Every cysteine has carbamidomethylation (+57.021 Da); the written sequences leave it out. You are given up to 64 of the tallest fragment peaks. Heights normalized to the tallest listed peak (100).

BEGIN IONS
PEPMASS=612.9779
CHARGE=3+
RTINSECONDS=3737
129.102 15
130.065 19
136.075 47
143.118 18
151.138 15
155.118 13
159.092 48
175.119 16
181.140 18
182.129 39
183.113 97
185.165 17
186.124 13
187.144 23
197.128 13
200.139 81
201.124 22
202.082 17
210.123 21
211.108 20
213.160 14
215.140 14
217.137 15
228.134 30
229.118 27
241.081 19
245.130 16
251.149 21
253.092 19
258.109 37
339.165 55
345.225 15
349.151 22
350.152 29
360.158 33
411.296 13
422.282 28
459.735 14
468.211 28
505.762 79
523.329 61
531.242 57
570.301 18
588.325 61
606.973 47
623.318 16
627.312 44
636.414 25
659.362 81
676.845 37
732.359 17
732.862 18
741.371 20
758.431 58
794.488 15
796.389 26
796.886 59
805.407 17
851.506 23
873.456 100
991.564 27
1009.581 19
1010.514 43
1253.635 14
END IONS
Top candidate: QVQEVGWHDVAGWLGR
Estimated confidence: firm
Runners-up: n/a
Theoretical neutral mass: 1835.9067 Da
Explained intensity: 59%
Backbone bonds with an ion: 11 of 15
Source protein: ATP-dependent 6-phosphofructokinase, liver type (PFKL, P17858)
Location: 446-461
Neutral mass: 1835.912 Da
Peak identities: {"175.119": "y1", "345.225": "y3", "588.325": "y5", "659.362": "y6", "758.431": "y7", "873.456": "y8", "1010.514": "y9", "505.762": "y9++", "627.312": "y11++", "676.845": "y12++", "741.371": "y13++", "228.134": "b2", "732.359": "y13-H2O++", "796.389": "y14-H2O++", "796.886": "y14-NH3++", "210.123": "b2-H2O", "211.108": "b2-NH3", "339.165": "b3-NH3", "468.211": "b4-NH3", "623.318": "b6-H2O", "531.242": "b9-H2O++", "200.139": "a2", "606.973": "precursor-H2O+++", "201.124": "internal EV-CO", "229.118": "internal EV", "253.092": "internal HD", "258.109": "internal QE", "159.092": "W immonium", "732.862": "y13-H2O++ iso1"}

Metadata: Source species: Homo sapiens. The peptide ions were fragmented by HCD.